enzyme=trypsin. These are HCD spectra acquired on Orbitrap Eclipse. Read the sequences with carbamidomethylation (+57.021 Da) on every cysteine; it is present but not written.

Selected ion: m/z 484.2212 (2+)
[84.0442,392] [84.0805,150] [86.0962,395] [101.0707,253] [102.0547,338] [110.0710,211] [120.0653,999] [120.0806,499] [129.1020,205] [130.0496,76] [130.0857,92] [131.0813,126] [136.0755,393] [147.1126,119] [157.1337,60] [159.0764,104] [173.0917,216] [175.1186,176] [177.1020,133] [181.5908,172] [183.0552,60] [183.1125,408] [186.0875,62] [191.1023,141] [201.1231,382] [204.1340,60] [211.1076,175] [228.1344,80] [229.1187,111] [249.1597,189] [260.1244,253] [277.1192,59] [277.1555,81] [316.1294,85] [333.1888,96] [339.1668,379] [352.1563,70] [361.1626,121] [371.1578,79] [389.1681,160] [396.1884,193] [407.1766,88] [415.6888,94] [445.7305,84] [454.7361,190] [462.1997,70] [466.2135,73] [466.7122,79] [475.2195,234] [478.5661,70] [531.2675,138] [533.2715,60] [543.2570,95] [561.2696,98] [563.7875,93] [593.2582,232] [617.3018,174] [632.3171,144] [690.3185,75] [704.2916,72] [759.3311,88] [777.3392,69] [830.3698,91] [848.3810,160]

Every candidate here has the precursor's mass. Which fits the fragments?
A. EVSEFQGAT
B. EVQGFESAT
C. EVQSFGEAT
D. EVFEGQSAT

Answer: B (EVQGFESAT).

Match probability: 0.99
Fragment annotation: 84.0442 -> imm E-H2O; 101.0707 -> imm Q; 102.0547 -> a1; 120.0653 -> y1; 120.0806 -> imm F; 131.0813 -> SA-CO internal; 159.0764 -> SA internal; 173.0917 -> y2-H2O; 186.0875 -> QG internal; 191.1023 -> y2; 201.1231 -> a2; 211.1076 -> b2-H2O; 228.1344 -> VQ internal; 229.1187 -> b2; 260.1244 -> y3-H2O; 277.1192 -> FE internal; 339.1668 -> b3-H2O; 389.1681 -> y4-H2O; 396.1884 -> b4-H2O; 407.1766 -> y4; 462.1997 -> QGFE internal; 475.2195 -> p-H2O(2+); 533.2715 -> a5; 543.2570 -> b5-H2O; 561.2696 -> b5; 593.2582 -> y6-H2O; 690.3185 -> b6; 759.3311 -> b7-H2O; 777.3392 -> b7; 830.3698 -> b8-H2O; 848.3810 -> b8